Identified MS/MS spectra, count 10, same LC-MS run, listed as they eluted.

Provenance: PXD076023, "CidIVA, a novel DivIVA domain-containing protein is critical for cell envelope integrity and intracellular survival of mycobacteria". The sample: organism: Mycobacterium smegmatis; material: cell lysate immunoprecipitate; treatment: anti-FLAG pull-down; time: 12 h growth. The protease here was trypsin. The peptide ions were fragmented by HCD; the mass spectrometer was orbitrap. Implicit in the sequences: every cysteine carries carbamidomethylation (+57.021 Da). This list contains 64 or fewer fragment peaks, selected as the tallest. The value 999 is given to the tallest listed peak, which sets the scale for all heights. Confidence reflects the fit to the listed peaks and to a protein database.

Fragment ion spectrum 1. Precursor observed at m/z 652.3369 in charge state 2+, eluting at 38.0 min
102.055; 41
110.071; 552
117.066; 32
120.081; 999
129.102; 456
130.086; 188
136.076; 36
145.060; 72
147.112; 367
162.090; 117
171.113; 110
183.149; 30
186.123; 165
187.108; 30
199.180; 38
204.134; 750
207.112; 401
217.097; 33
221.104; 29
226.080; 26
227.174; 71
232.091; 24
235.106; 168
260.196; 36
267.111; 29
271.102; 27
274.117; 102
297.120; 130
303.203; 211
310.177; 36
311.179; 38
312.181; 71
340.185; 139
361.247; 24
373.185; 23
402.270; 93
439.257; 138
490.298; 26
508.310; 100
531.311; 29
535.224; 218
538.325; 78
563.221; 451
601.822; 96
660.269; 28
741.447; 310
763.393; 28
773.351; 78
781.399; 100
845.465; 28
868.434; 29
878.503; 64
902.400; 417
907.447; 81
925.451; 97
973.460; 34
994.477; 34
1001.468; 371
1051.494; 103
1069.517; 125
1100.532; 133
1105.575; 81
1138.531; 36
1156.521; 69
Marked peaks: 102.055 -> immonium E | 110.071 -> immonium H | 129.102 -> y1-H2O | 130.086 -> y1-NH3 | 147.112 -> y1 | 186.123 -> y2-H2O | 187.108 -> y2-NH3 | 204.134 -> y2 | 226.080 -> b2 | 297.120 -> b3 | 303.203 -> y3 | 340.185 -> int. PIE | 402.270 -> y4 | 439.257 -> int. PIEV | 531.311 -> y5 | 535.224 -> a5 | 538.325 -> int. PIEVV | 563.221 -> b5 | 660.269 -> b6 | 741.447 -> y7 | 773.351 -> b7 | 878.503 -> y8 | 902.400 -> b8 | 1001.468 -> b9 | 1100.532 -> b10
Call: (pyro)-QNAEHPIEVVGK (prob. 99%)
Theoretical neutral mass: 1302.6568 Da | Explained intensity: 60% | Backbone bonds with an ion: 10 of 11

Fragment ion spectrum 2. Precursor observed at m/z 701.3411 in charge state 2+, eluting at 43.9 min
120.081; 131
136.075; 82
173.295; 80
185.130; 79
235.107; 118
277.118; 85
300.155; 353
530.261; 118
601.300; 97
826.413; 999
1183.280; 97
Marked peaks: 120.081 -> immonium F | 185.130 -> b2 | 277.118 -> int. FE | 300.155 -> b3 | 530.261 -> y6 | 601.300 -> y7 | 826.413 -> y10
Call: LADFEPGAAGPGGSR (prob. 90%)
Theoretical neutral mass: 1400.6684 Da | Explained intensity: 83% | Backbone bonds with an ion: 5 of 14

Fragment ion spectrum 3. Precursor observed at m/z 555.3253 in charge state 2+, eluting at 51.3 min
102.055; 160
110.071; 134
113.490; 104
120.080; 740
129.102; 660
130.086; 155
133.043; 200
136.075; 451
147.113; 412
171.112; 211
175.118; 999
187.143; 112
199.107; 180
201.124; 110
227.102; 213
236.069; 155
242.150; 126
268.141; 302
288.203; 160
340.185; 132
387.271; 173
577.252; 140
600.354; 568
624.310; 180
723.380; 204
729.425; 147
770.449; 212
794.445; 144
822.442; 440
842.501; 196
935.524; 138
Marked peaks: 102.055 -> immonium E | 175.118 -> y1 | 268.141 -> b2 | 288.203 -> y2 | 387.271 -> y3 | 624.310 -> b5 | 723.380 -> b6 | 729.425 -> y6 | 822.442 -> b7 | 842.501 -> y7 | 935.524 -> b8
Call: (pyro)-QRLENVVIR (prob. 99%)
Theoretical neutral mass: 1108.6353 Da | Explained intensity: 38% | Backbone bonds with an ion: 6 of 8

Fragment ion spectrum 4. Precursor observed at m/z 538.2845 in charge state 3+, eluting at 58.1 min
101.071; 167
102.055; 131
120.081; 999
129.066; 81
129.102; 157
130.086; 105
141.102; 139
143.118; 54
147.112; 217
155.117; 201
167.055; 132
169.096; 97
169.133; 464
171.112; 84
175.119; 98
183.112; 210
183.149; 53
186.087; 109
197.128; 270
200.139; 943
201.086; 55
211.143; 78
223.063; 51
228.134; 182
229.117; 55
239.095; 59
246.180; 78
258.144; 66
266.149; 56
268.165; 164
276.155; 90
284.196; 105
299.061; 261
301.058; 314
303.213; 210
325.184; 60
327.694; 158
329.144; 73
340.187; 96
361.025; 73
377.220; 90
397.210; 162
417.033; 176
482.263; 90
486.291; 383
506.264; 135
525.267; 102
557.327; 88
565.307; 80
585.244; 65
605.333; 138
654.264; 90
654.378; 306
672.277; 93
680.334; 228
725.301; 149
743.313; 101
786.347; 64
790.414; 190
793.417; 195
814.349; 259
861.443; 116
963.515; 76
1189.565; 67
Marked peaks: 101.071 -> immonium Q | 102.055 -> immonium E | 129.102 -> y1-H2O | 130.086 -> y1-NH3 | 147.112 -> y1 | 200.139 -> a2 | 228.134 -> b2 | 246.180 -> y2 | 268.165 -> int. PVA | 325.184 -> b3 | 329.144 -> int. AEQ | 377.220 -> y3 | 397.210 -> int. PVAE | 506.264 -> y4 | 525.267 -> int. PVAEQ | 605.333 -> y5 | 790.414 -> y7 | 861.443 -> y8 | 1189.565 -> y11
Call: NLPVAEQAGQVEMVK (prob. 99%)
Theoretical neutral mass: 1611.8290 Da | Explained intensity: 31% | Backbone bonds with an ion: 10 of 14

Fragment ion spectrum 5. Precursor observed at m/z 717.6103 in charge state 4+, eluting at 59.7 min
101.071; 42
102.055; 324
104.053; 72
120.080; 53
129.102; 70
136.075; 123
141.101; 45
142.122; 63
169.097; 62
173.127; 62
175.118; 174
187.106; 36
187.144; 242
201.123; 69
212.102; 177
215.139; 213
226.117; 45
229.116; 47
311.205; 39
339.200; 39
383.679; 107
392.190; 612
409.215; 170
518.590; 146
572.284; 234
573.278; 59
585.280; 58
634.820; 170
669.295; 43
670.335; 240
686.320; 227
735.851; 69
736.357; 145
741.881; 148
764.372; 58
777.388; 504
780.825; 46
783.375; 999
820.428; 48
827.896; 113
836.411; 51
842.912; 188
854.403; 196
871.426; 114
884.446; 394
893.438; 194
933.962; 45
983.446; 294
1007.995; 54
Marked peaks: 102.055 -> immonium E | 104.053 -> immonium M | 136.075 -> immonium Y | 141.101 -> int. PA-CO | 169.097 -> int. PA | 173.127 -> int. TV-CO | 175.118 -> y1 | 187.144 -> a2 | 201.123 -> int. TV | 212.102 -> int. PN | 215.139 -> b2 | 226.117 -> int. PAG | 229.116 -> int. VE | 339.200 -> int. PAGL | 383.679 -> y6-NH3(2+) | 392.190 -> y6(2+) | 409.215 -> y3 | 572.284 -> y4 | 669.295 -> y5-NH3 | 686.320 -> y5 | 741.881 -> b14(2+) | 777.388 -> b15(2+) | 783.375 -> y6 | 842.912 -> b16(2+) | 854.403 -> y7 | 884.446 -> b17-H2O(2+) | 893.438 -> b17(2+) | 933.962 -> b18-H2O(2+) | 983.446 -> y8
Call: ITPAGLKESHPHDVAMTVEAPNYYAR (prob. 90%)
Theoretical neutral mass: 2866.4072 Da | Explained intensity: 78% | Backbone bonds with an ion: 12 of 25

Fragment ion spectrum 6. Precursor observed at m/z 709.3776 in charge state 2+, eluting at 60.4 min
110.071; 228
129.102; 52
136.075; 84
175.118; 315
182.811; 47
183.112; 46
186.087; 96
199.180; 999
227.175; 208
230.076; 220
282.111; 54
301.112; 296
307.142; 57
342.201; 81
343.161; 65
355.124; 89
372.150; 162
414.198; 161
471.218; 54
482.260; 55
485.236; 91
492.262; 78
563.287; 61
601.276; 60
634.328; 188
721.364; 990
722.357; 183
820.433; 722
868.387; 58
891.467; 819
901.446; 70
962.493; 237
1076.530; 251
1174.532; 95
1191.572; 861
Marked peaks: 175.118 -> y1 | 186.087 -> int. NA | 199.180 -> a2 | 227.175 -> b2 | 230.076 -> int. DN | 301.112 -> int. DNA | 342.201 -> b3 | 343.161 -> int. IDN | 372.150 -> int. DNAA | 414.198 -> int. IDNA | 492.262 -> y4 | 563.287 -> y5 | 634.328 -> y6 | 721.364 -> y7 | 820.433 -> y8 | 891.467 -> y9 | 962.493 -> y10 | 1174.532 -> y12-NH3 | 1191.572 -> y12
Call: IIDNAAVSAASMVR (prob. 99%)
Theoretical neutral mass: 1416.7395 Da | Explained intensity: 82% | Backbone bonds with an ion: 10 of 13

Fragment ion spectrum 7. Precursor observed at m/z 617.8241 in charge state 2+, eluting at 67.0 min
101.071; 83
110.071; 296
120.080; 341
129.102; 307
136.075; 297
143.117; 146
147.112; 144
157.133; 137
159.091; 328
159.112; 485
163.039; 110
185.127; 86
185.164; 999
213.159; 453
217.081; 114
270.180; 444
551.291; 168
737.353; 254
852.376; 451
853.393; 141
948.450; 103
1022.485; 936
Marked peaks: 120.080 -> immonium F | 185.164 -> a2 | 213.159 -> b2 | 217.081 -> int. DT | 270.180 -> b3 | 551.291 -> y5 | 737.353 -> y7 | 852.376 -> y8 | 1022.485 -> y10
Call: IVGIDADTAFGR (prob. 90%)
Theoretical neutral mass: 1233.6354 Da | Explained intensity: 61% | Backbone bonds with an ion: 5 of 11

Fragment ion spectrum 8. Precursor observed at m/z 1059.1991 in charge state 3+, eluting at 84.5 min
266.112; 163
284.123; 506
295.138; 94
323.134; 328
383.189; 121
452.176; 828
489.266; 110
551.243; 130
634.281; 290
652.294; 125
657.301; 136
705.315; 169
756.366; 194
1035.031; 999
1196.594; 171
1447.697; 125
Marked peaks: 266.112 -> b3 | 284.123 -> int. PGE | 295.138 -> a4 | 323.134 -> b4 | 383.189 -> int. PGEV | 452.176 -> b5 | 489.266 -> y4 | 551.243 -> b6 | 634.281 -> b7-H2O | 652.294 -> b7 | 705.315 -> b8-H2O | 1035.031 -> y20(2+) | 1196.594 -> y11 | 1447.697 -> y13
Call: (pyro)-QGPGEVTAGDIVPPAGVTVHNPGMHIATLNDK (prob. 90%)
Theoretical neutral mass: 3174.5768 Da | Explained intensity: 93% | Backbone bonds with an ion: 9 of 31

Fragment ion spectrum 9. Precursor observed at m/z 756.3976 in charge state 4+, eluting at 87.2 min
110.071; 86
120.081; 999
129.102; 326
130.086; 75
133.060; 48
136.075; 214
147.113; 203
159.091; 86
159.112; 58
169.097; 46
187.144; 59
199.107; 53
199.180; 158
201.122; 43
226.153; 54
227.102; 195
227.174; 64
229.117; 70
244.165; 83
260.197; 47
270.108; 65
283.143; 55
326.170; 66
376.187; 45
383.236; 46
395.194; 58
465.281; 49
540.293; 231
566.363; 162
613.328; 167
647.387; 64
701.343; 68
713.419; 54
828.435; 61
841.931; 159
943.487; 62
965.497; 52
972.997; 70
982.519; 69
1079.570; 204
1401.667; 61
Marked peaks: 110.071 -> immonium H | 120.081 -> immonium F | 129.102 -> y1-H2O | 130.086 -> y1-NH3 | 147.113 -> y1 | 169.097 -> int. PA | 201.122 -> a2 | 226.153 -> int. KP | 229.117 -> b2 | 270.108 -> int. PGD | 326.170 -> int. DIP | 376.187 -> b3 | 383.236 -> y3 | 465.281 -> y4-NH3 | 540.293 -> y10(2+) | 701.343 -> b12(2+) | 841.931 -> b15(2+) | 965.497 -> y9-NH3 | 982.519 -> y9 | 1079.570 -> y10 | 1401.667 -> b12
Call: LDFVDKPSLRDDIPAFNPGDTINVHVK (prob. 90%)
Theoretical neutral mass: 3021.5560 Da | Explained intensity: 62% | Backbone bonds with an ion: 8 of 26

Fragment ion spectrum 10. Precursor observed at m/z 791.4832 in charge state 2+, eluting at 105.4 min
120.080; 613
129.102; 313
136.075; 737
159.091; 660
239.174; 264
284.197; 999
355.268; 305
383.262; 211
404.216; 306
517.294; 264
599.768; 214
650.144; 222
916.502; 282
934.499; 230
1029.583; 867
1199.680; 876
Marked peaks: 129.102 -> y1-H2O | 284.197 -> b3 | 355.268 -> a4 | 383.262 -> b4 | 404.216 -> y4 | 517.294 -> y5 | 916.502 -> y9 | 1029.583 -> y10 | 1199.680 -> y12
Call: LGLVGLINTLALEGAK (prob. 90%)
Theoretical neutral mass: 1580.9501 Da | Explained intensity: 60% | Backbone bonds with an ion: 6 of 15